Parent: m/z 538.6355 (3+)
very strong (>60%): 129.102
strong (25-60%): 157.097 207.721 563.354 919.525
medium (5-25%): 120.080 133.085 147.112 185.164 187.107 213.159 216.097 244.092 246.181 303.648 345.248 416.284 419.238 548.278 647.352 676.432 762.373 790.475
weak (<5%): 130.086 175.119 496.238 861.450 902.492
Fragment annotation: y1 175.119, y3 419.238, y4 548.278, y5 647.352, y6 762.373, y7 861.450, b2 213.159, a2 185.164, imm F 120.080
Candidates:
* IVSVTGPVVDVEFPR, probability 99%
Modified residues: none | Theoretical neutral mass: 1612.8825 Da | Precursor mass error: +1.4 ppm | Share of listed intensity explained: 17% | Cleavages seen: 7 of 14 | Organism: Amycolatopsis mediterranei | Stretches of unproven order: I1-V2, S3-V8, F13-P14

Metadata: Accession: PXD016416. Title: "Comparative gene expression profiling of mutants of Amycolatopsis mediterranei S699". Sample organism: Amycolatopsis mediterranei S699. Recorded for this sample: material: cells. Digestion of the proteins employed trypsin. Note that the instrument was Q Exactive.